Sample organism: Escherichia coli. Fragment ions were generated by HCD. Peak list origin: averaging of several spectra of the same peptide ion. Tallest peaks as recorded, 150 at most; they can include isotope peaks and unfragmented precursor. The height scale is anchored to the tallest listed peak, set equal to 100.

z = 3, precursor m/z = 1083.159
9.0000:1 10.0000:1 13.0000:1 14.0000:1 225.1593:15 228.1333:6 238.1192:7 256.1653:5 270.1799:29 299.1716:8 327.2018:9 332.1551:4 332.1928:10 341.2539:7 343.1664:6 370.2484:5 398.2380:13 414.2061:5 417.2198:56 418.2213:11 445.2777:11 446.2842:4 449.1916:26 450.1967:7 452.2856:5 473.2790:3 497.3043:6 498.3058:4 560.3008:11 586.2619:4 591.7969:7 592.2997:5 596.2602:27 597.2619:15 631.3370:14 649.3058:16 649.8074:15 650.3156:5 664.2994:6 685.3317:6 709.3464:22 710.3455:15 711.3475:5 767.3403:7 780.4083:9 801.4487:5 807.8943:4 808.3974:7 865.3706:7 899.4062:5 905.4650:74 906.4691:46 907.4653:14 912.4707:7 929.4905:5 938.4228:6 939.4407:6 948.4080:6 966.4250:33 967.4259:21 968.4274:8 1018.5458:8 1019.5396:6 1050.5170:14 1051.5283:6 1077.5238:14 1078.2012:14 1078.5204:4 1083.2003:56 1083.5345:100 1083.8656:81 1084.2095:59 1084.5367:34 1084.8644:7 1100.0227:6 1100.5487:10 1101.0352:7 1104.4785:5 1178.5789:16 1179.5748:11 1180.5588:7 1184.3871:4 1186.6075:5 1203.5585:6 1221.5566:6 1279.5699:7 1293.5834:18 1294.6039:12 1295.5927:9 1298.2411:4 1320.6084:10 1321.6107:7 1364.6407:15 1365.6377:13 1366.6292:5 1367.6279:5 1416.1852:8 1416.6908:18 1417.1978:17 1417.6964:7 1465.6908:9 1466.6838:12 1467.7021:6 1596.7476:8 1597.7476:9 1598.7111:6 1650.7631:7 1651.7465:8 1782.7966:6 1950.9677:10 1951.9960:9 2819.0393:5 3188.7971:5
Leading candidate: RADASYSN(deam)TPGTVC(cam)AVMTADC(cam)LPVLFC(cam)NR
How sure: high, 99%
Modified residues: deamidation on N8, carbamidomethylation on C14, carbamidomethylation on C21 and carbamidomethylation on C27
Molecular formula: C135H215N39O46S4
Calculated monoisotopic mass: 3246.4566 Da
Protein: Purine nucleoside phosphorylase YfiH (yfiH, P33644)
Position in protein: 87-115
Fragment annotation:
b3: 343.1664
b4: 414.2061
y3: 449.1916
y3 M+1: 450.1967
internal-PGTVC(cam)A: 586.2619
y4: 596.2602
y4 M+1: 597.2619
b6: 664.2994
y5: 709.3464
y5 M+1: 710.3455
y5 M+2: 711.3475
y6: 808.3974
y7: 905.4650
y7 M+1: 906.4691
y7 M+2: 907.4653
y8: 1018.5458
y8 M+1: 1019.5396
b11-NH3: 1104.4785
y9: 1178.5789
y9 M+1: 1179.5748
y9 M+2: 1180.5588
y10: 1293.5834
y10 M+1: 1294.6039
y10 M+2: 1295.5927
y11: 1364.6407
y11 M+1: 1365.6377
y11 M+2: 1366.6292
y11 M+3: 1367.6279
y12: 1465.6908
y12 M+1: 1466.6838
y12 M+2: 1467.7021
y13: 1596.7476
y13 M+1: 1597.7476
b16: 1651.7465
b17: 1782.7966